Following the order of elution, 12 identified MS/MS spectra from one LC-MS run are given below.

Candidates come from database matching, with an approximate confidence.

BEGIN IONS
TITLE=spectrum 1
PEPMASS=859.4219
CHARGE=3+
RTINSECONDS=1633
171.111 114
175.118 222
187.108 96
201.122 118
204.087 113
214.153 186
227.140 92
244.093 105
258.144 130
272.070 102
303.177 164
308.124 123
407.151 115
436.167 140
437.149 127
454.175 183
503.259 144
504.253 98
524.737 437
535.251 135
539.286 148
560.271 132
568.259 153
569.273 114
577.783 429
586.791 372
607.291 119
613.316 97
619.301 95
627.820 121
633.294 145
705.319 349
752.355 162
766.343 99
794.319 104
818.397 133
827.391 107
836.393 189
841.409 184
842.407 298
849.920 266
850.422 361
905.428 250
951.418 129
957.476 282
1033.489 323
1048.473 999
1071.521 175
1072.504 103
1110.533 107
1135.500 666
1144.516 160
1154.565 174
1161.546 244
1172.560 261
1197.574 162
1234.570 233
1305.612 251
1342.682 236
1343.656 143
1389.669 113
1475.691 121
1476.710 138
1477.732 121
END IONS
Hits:
1. STLAGHAGYVNTVAVSPDGSLC[Carbamidomethyl]ASGGK [strong, 90%]
Modified residues: carbamidomethylation on C22 | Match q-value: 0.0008
Ion assignments:
* 171.11 = int(VA)
* 187.11 = y(2)-NH3
* 201.12 = int(TV)
* 258.14 = int(AVS)
* 524.74 = y(11)(2+)
* 568.26 = y(12)(2+)
* 577.78 = b(12)-H2O(2+)
* 586.79 = b(12)(2+)
* 836.39 = y(9)
* 951.42 = y(10)
* 957.48 = b(10)
* 1048.47 = y(11)
* 1071.52 = b(11)
* 1135.50 = y(12)
* 1154.57 = b(12)-H2O
* 1172.56 = b(12)
* 1234.57 = y(13)
* 1305.61 = y(14)
* 1342.68 = b(14)

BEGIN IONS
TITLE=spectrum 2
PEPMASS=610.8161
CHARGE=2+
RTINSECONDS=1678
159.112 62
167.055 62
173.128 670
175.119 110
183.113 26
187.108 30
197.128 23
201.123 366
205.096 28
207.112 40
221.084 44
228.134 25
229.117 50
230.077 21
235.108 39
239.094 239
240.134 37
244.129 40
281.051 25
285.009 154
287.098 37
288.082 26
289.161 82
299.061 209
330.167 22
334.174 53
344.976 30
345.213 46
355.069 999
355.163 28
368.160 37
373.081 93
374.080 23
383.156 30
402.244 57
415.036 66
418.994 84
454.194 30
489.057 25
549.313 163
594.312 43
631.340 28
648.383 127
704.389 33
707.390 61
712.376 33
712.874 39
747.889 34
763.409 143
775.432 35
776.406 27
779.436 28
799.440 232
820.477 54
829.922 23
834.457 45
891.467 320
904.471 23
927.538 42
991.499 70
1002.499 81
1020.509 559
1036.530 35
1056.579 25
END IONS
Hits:
1. TVEGADVFLGGR [very strong, 99%]
Modified residues: none | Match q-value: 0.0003
Ion assignments:
* 173.13 = a(2)
* 175.12 = y(1)
* 183.11 = b(2)-H2O
* 201.12 = b(2)
* 228.13 = int(LGG)
* 229.12 = int(VE)
* 289.16 = y(3)
* 330.17 = b(3)
* 402.24 = y(4)
* 549.31 = y(5)
* 648.38 = y(6)
* 763.41 = y(7)
* 891.47 = y(9)
* 1002.50 = y(10)-H2O
* 1020.51 = y(10)
Another precursor seems to contribute: GIYAYGFEKPSAIQQR, charge 3, m/z 609.99; its peaks: b(3) 334.17, y(7) 799.44, y(8) 927.54, y(9) 1056.58

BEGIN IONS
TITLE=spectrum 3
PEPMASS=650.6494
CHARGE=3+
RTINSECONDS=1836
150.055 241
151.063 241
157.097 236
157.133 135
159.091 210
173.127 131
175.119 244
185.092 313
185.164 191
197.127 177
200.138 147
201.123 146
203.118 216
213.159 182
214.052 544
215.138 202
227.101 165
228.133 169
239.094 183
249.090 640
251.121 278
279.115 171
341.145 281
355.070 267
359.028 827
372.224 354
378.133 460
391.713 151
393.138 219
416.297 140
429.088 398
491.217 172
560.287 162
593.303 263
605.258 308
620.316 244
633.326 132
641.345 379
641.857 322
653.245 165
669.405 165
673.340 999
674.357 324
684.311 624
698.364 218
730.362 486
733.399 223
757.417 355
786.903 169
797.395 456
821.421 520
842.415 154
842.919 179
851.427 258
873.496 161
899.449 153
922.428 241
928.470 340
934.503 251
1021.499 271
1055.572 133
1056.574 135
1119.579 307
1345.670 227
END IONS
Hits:
1. TM[Oxidation]EINPENAIM[Oxidation]EELRK [very strong, 99%]
Modified residues: oxidation on M2 and oxidation on M11 | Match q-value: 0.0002
Ion assignments:
* 185.09 = b(2)-CH4SO
* 200.14 = y(3)-NH3(2+)
* 249.09 = b(2)
* 341.15 = int(NPE)
* 378.13 = b(3)
* 416.30 = y(3)
* 491.22 = b(4)
* 560.29 = y(9)(2+)
* 605.26 = b(5)
* 641.35 = y(11)-CH4SO(2+)
* 673.34 = y(11)(2+)
* 698.36 = y(12)-CH4SO(2+)
* 730.36 = y(12)(2+)
* 757.42 = y(6)-CH4SO
* 786.90 = y(13)(2+)
* 821.42 = y(6)
* 842.42 = y(14)-H2O(2+)
* 842.92 = y(14)-NH3(2+)
* 851.43 = y(14)(2+)
* 934.50 = y(7)
* 1119.58 = y(9)
* 1345.67 = y(11)

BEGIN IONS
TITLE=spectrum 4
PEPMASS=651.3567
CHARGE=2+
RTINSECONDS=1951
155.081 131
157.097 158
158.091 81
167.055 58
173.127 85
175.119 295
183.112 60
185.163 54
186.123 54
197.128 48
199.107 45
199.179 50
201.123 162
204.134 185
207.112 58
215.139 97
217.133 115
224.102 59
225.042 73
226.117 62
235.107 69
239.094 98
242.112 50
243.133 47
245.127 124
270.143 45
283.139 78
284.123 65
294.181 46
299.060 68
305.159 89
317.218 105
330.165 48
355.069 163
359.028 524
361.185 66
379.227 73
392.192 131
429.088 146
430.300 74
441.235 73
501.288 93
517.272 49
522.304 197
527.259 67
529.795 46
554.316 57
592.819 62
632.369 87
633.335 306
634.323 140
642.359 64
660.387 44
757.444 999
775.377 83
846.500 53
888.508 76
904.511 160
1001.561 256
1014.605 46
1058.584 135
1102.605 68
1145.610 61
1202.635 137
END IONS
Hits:
1. VGSGPFPTEILGK [very strong, 99%]
Modified residues: none | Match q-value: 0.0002
Ion assignments:
* 157.10 = b(2)
* 186.12 = y(2)-H2O
* 204.13 = y(2)
* 224.10 = int(SGP-H2O)
* 226.12 = b(3)-H2O
* 242.11 = int(SGP)
* 283.14 = b(4)-H2O
* 317.22 = y(3)
* 379.23 = y(7)(2+)
* 430.30 = y(4)
* 441.24 = int(PTEI)
* 501.29 = y(9)(2+)
* 527.26 = b(6)-H2O
* 529.80 = y(10)(2+)
* 554.32 = int(PTEIL)
* 592.82 = y(12)-H2O(2+)
* 642.36 = precursor-H2O(2+)
* 660.39 = y(6)
* 757.44 = y(7)
* 904.51 = y(8)
* 1001.56 = y(9)
* 1058.58 = y(10)
* 1145.61 = y(11)
* 1202.64 = y(12)

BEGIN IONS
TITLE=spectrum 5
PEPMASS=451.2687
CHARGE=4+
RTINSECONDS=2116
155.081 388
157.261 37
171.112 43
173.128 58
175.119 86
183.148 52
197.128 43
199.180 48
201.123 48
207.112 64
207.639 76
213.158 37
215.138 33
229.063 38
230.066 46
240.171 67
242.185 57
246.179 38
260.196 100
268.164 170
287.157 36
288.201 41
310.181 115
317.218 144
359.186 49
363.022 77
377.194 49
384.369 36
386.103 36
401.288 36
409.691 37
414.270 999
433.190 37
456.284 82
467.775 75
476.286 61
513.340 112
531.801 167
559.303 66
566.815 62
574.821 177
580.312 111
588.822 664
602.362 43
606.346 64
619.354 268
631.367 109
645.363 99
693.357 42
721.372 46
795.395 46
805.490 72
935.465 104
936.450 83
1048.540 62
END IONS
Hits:
1. KIVDVLHEQNIVPGIK [very strong, 99%]
Modified residues: none | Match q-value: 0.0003
Ion assignments:
* 155.08 = int(PG)
* 171.11 = int(GI)
* 197.13 = int(VP)
* 207.64 = y(4)(2+)
* 213.16 = int(IV)
* 242.19 = b(2)
* 260.20 = y(2)
* 268.16 = int(PGI)
* 317.22 = y(3)
* 414.27 = y(4)
* 456.28 = b(4)
* 467.78 = b(8)(2+)
* 513.34 = y(5)
* 531.80 = b(9)(2+)
* 559.30 = y(10)-NH3(2+)
* 580.31 = b(10)-NH3(2+)
* 588.82 = b(10)(2+)
* 645.36 = b(11)(2+)
* 805.49 = b(7)

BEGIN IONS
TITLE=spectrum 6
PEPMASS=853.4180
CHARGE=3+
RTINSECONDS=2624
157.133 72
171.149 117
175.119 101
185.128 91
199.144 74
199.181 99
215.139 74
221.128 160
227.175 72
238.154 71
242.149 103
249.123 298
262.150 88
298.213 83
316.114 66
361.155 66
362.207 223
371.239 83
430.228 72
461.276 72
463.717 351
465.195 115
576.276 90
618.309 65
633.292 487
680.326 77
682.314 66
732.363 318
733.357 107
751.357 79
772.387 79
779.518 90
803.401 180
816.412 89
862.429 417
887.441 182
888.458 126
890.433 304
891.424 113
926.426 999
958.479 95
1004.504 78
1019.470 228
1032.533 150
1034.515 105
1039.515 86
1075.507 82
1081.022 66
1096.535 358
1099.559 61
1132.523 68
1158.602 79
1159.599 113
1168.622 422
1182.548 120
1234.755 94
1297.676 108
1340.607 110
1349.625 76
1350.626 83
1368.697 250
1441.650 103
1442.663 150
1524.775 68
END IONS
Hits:
1. VVSTETAQAFADEIGIPFM[Oxidation]ETSAK [strong, 90%]
Modified residues: oxidation on M19 | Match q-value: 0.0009
Ion assignments:
* 171.15 = a(2)
* 199.14 = b(2)
* 316.11 = int(ADE)
* 463.72 = y(8)(2+)
* 618.31 = y(6)-CH4SO
* 682.31 = y(6)
* 816.41 = b(8)
* 862.43 = y(8)-CH4SO
* 887.44 = b(9)
* 926.43 = y(8)
* 1032.53 = y(10)-CH4SO
* 1034.52 = b(10)
* 1039.52 = y(9)
* 1096.54 = y(10)
* 1349.63 = b(13)
* 1350.63 = b(13) 13C

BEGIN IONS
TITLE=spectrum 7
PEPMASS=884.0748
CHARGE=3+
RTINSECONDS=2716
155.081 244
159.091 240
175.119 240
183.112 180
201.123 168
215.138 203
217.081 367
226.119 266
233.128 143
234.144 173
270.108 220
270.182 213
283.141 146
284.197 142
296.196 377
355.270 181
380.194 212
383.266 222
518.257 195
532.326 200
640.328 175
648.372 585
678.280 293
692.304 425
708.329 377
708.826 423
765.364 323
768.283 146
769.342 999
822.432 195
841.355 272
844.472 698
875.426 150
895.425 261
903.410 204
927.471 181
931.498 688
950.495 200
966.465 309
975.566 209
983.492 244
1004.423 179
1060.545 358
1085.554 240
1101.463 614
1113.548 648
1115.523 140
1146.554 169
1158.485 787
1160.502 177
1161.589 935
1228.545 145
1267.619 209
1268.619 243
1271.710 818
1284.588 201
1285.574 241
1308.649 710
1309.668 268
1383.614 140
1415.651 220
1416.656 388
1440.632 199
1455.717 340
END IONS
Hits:
1. WPLGWPVGGYPGPQGPYYC[Carbamidomethyl]GAGADK [strong, 90%]
Modified residues: carbamidomethylation on C19 | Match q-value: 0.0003
Ion assignments:
* 159.09 = Imm-W
* 283.14 = int(GPQ)
* 380.19 = int(PGPQ)
* 518.26 = y(6)
* 640.33 = b(5)
* 678.28 = y(7)
* 692.30 = y(13)(2+)
* 769.34 = y(15)(2+)
* 841.36 = y(8)
* 950.50 = b(9)
* 1004.42 = y(9)
* 1085.55 = a(10)
* 1101.46 = y(10)
* 1113.55 = b(10)
* 1158.49 = y(11)
* 1267.62 = b(12)
* 1268.62 = b(12) 13C
* 1383.61 = y(13)
* 1440.63 = y(14)
Another precursor seems to contribute: VTLFFTESPTNPFLR, charge 2, m/z 884.97; its peaks: y(1) 175.12, b(2) 201.12, y(4) 532.33, y(7) 844.47, y(8) 931.50, y(9) 1060.55, y(10) 1161.59

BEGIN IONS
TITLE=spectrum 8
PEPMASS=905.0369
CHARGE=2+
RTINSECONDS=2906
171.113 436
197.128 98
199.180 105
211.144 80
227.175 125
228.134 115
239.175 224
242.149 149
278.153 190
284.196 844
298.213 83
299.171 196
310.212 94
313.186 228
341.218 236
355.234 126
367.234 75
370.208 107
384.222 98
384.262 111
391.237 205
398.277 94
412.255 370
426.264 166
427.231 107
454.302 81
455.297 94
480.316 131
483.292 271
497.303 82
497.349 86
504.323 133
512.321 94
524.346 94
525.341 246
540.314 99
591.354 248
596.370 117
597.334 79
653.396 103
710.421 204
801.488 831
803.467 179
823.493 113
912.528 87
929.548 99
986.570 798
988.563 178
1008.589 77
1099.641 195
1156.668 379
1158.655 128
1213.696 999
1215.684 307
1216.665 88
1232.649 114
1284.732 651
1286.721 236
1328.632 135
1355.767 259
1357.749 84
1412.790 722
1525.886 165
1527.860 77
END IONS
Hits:
1. VAILGAAGGIGQPLSLLMK [very strong, 99%]
Modified residues: none | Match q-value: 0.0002
Ion assignments:
* 171.11 = b(2)
* 199.18 = int(IL-CO)
* 211.14 = int(PL)
* 227.18 = int(IL)
* 228.13 = int(GGI)
* 242.15 = int(LGA)
* 278.15 = y(2)
* 284.20 = b(3)
* 298.21 = int(AIL)
* 299.17 = int(IGQ)
* 313.19 = int(LGAA)
* 355.23 = int(AILG)
* 391.24 = y(3)
* 454.30 = b(5)
* 504.32 = y(4)
* 524.35 = int(PLSLL)
* 525.34 = b(6)
* 591.35 = y(5)
* 596.37 = b(7)
* 653.40 = b(8)
* 710.42 = b(9)
* 801.49 = y(7)
* 912.53 = y(8)-NH3
* 929.55 = y(8)
* 986.57 = y(9)
* 1008.59 = b(12)
* 1156.67 = y(11)
* 1213.70 = y(12)
* 1284.73 = y(13)
* 1355.77 = y(14)
* 1412.79 = y(15)
* 1525.89 = y(16)

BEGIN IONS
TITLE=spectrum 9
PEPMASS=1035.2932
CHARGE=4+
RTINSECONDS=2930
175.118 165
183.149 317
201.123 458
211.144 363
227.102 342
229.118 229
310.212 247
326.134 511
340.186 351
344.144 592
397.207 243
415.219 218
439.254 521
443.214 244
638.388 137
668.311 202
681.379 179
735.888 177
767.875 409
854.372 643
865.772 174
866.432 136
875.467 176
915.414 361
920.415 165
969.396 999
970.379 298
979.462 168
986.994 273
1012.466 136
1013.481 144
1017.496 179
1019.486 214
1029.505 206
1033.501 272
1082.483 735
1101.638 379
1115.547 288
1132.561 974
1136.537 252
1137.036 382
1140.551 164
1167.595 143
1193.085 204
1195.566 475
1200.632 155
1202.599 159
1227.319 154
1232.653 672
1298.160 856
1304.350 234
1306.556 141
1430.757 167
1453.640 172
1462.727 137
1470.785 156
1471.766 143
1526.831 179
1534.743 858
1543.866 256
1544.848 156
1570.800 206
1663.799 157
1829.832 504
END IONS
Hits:
1. EVDVPVVGGHAGVTILPLLSQVKPPC[Carbamidomethyl]SFTQEETEYLTK [strong, 90%]
Modified residues: carbamidomethylation on C26 | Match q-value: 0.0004
Ion assignments:
* 201.12 = a(2)
* 229.12 = b(2)
* 326.13 = b(3)-H2O
* 344.14 = b(3)
* 415.22 = a(4)
* 443.21 = b(4)
* 638.39 = int(PLLSQV)
* 865.77 = y(22)(3+)
* 915.41 = y(15)(2+)
* 979.46 = y(16)(2+)
* 1012.47 = y(8)
* 1136.54 = y(19)(2+)
* 1137.04 = y(19)(2+) 13C
* 1140.55 = y(9)
* 1193.09 = y(20)(2+)
* 1232.65 = y(34)(3+)
* 1298.16 = y(22)(2+)
* 1430.76 = b(15)
* 1543.87 = b(16)
* 1829.83 = y(15)

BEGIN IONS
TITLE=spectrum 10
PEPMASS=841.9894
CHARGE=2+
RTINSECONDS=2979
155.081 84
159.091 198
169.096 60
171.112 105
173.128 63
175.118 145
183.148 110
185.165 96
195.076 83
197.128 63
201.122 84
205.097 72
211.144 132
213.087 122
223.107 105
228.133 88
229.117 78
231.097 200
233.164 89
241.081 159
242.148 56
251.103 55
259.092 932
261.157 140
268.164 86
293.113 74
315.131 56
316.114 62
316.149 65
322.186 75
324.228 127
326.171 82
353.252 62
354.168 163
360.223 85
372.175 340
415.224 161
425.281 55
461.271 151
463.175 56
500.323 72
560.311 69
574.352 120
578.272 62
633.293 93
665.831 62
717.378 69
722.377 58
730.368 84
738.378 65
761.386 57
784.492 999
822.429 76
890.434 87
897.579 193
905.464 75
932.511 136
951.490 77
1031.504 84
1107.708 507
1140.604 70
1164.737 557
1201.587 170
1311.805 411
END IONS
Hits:
1. EEIFGPLLPILTVNK [very strong, 99%]
Modified residues: none | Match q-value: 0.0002
Ion assignments:
* 155.08 = int(GP)
* 173.13 = int(TV-CO)
* 183.15 = int(PL-CO)
* 201.12 = int(TV)
* 205.10 = int(FG)
* 211.14 = int(PL)
* 231.10 = a(2)
* 241.08 = b(2)-H2O
* 259.09 = b(2)
* 261.16 = y(2)
* 268.16 = int(GPL)
* 324.23 = int(PLL)
* 354.17 = b(3)-H2O
* 360.22 = y(3)
* 372.18 = b(3)
* 461.27 = y(4)
* 574.35 = y(5)
* 784.49 = y(7)
* 897.58 = y(8)
* 1107.71 = y(10)
* 1164.74 = y(11)
* 1311.81 = y(12)

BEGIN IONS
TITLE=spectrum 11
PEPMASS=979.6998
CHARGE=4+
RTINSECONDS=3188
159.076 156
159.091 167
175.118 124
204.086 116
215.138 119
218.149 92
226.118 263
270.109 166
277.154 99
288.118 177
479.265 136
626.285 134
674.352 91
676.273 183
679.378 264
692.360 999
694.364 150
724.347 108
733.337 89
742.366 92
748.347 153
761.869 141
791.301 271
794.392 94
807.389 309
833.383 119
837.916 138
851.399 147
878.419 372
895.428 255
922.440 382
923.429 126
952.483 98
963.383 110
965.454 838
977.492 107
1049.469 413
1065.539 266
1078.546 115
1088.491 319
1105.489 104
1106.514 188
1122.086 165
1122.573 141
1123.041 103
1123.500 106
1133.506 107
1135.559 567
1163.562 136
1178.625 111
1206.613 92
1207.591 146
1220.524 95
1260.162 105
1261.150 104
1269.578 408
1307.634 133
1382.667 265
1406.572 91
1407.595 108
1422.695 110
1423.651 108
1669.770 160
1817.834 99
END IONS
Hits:
1. YLGPFSGNSPSYLTGEFPGDYGWDTAGLSADPETFAK via the M+1 peak [strong, 90%]
Modified residues: none
Ion assignments:
* 159.09 = Imm-W
* 218.15 = y(2)
* 270.11 = int(PGD)
* 277.15 = b(2)
* 288.12 = int(TGE)
* 674.35 = y(6)-H2O
* 676.27 = int(PGDYGW)
* 692.36 = y(6)
* 807.39 = y(7)
* 833.38 = y(16)(2+)
* 878.42 = y(8)
* 895.43 = a(9)
* 923.43 = b(9)
* 965.45 = y(9)
* 1049.47 = y(20)(2+)
* 1078.55 = y(10)
* 1135.56 = y(11)
* 1206.61 = y(12)
* 1307.63 = y(13)
* 1422.70 = y(14)
* 1817.83 = b(17)

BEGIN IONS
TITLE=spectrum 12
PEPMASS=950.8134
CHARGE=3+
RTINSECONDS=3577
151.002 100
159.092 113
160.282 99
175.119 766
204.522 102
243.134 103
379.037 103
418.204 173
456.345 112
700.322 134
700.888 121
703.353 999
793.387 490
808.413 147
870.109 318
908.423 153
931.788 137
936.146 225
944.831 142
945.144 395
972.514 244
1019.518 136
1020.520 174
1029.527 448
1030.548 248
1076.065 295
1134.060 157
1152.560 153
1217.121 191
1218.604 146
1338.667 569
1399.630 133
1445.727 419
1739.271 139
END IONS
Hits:
1. LEGERDITLGFVDLLRDDFVEQDR [strong, 90%]
Modified residues: none | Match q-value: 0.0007
Ion assignments:
* 175.12 = y(1)
* 243.13 = b(2)
* 418.20 = y(3)
* 700.32 = b(6)
* 703.35 = y(11)(2+)
* 793.39 = y(6)
* 870.11 = y(22)(3+)
* 945.14 = precursor-NH3(3+)
* 1019.52 = y(17)(2+)
* 1020.52 = b(18)-H2O(2+)
* 1029.53 = b(18)(2+)
* 1076.07 = y(18)(2+)
* 1217.12 = b(21)(2+)
* 1338.67 = b(23)(2+)
* 1445.73 = b(13)

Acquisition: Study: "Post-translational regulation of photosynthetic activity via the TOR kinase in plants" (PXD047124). The sample analysed here came from Nicotiana benthamiana. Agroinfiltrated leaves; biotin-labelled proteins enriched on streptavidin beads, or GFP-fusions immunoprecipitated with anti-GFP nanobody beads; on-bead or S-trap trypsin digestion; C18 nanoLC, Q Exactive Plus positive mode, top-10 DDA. Sample details: material: leaf; treatment: biotin labelling; time: 2 h; extract: streptavidin enrichment of biotinylated proteins. Cleavage enzyme: trypsin. Fragmentation was done with HCD.